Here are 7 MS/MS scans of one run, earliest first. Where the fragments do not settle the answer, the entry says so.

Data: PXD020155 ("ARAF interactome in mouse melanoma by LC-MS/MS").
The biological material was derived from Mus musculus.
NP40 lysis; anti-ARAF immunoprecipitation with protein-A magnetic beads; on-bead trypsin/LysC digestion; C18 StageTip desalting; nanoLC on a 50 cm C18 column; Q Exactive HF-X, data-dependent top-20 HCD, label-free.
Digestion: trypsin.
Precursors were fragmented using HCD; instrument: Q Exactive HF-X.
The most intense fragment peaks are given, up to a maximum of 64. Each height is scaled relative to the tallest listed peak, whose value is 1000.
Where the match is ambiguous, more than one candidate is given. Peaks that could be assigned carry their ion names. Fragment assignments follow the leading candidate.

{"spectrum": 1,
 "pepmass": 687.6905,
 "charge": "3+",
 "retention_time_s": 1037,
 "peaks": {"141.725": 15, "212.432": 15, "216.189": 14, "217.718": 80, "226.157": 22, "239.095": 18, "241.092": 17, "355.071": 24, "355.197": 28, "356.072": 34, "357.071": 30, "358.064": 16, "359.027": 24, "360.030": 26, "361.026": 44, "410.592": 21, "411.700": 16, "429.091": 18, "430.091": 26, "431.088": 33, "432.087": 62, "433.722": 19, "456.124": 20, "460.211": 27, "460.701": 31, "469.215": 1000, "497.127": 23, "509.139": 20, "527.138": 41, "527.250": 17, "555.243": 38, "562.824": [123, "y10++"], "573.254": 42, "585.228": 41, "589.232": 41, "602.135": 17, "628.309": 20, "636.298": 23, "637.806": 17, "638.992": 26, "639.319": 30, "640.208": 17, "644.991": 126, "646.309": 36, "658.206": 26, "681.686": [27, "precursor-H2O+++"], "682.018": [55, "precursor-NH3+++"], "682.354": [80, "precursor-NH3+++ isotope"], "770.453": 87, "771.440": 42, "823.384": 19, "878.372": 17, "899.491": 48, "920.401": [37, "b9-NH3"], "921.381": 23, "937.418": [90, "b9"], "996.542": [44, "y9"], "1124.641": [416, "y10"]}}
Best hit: ANFSVMGMVKSLTKSSM[Oxidation]VK (low, 60%)

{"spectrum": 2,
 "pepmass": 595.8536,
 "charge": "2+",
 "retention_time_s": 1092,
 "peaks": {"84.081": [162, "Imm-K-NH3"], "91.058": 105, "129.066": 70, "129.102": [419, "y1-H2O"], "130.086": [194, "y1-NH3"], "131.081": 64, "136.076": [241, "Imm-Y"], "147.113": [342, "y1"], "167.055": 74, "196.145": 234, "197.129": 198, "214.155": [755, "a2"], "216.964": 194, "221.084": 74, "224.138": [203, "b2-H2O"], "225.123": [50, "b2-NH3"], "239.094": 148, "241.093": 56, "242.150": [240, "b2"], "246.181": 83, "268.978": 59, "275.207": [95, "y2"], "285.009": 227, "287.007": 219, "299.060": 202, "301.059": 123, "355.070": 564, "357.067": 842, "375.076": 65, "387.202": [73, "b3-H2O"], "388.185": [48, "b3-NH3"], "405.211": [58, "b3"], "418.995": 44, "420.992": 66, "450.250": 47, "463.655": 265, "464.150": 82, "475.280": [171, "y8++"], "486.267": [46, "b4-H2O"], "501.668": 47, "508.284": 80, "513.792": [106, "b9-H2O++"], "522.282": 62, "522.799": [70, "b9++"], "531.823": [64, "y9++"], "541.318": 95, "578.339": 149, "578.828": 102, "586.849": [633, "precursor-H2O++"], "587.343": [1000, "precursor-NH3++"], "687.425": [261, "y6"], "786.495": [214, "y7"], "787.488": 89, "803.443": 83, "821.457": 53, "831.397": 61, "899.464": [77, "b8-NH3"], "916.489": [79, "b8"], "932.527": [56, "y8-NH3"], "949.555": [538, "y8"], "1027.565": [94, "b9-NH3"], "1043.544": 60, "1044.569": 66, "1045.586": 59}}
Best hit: QIYVGRAQKK (high, 99%)

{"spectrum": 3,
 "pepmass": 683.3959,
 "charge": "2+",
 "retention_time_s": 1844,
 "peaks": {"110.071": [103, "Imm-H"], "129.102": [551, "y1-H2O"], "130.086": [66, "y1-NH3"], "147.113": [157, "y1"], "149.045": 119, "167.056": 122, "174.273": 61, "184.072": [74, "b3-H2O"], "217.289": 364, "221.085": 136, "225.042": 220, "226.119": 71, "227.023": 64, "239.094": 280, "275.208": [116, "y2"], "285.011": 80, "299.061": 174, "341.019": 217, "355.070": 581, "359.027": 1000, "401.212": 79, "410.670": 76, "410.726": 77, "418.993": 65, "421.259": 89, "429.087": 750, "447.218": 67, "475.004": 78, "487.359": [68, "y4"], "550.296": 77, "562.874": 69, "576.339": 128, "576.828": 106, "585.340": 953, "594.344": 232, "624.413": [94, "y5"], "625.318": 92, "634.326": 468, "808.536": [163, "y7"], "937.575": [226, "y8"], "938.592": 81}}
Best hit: GSGNLEAIHVIKK (fairly high, 90%)

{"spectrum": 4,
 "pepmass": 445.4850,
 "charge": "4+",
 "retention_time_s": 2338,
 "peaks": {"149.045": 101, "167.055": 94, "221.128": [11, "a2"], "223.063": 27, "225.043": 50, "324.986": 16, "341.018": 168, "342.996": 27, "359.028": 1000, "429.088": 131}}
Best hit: TFPEPGDHPGVLATGKR (low, 60%)

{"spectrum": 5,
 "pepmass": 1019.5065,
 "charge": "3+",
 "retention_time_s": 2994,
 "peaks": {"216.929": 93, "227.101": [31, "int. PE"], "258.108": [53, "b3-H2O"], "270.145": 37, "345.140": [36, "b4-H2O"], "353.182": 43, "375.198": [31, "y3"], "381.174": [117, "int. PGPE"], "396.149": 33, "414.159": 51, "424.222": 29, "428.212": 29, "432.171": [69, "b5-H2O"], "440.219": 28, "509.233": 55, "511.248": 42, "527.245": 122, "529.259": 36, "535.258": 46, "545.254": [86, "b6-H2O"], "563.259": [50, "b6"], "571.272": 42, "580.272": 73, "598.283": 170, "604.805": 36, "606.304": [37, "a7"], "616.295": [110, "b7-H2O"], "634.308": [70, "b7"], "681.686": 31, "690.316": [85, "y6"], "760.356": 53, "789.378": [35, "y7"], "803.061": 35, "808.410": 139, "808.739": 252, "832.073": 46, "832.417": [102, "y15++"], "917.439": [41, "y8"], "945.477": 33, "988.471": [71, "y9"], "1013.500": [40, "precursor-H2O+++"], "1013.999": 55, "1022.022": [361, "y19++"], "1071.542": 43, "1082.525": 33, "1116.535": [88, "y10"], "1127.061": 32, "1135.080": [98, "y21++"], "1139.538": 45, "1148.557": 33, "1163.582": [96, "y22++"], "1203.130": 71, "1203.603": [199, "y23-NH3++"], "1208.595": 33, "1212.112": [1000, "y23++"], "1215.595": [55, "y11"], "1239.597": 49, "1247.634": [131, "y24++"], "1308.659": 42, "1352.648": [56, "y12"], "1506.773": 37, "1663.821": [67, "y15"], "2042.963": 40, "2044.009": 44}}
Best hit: SSTSSLAPGPEPGPQPTLHVQAQVNNSNNK (fairly high, 90%)

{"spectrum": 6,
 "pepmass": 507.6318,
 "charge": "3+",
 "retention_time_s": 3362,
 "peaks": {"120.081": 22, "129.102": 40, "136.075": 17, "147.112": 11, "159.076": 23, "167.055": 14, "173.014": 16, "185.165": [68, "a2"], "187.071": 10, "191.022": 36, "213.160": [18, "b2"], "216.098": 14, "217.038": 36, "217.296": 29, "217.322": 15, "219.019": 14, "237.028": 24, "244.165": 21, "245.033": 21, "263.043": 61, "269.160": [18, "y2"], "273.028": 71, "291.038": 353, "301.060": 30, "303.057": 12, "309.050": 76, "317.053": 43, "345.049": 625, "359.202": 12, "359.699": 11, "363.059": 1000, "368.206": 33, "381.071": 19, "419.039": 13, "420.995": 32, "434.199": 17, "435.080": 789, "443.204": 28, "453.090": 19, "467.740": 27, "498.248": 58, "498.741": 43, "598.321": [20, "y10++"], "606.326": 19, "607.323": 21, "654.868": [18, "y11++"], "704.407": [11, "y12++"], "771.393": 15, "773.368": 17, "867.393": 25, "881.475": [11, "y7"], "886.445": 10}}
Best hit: IVLSQVNEIQKHI (fairly high, 90%)

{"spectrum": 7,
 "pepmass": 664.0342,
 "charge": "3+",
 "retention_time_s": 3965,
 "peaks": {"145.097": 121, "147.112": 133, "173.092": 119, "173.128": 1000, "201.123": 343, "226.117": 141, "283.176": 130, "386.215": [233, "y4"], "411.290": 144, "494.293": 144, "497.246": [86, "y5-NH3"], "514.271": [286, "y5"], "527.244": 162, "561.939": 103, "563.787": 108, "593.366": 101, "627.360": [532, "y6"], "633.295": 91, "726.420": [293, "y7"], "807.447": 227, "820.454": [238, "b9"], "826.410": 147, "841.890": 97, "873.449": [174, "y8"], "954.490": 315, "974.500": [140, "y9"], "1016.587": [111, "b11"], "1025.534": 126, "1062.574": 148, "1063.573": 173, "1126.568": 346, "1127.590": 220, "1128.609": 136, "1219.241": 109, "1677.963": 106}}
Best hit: VGGVTHLVGPVTM[Oxidation]VLQGGPR (fairly high, 90%)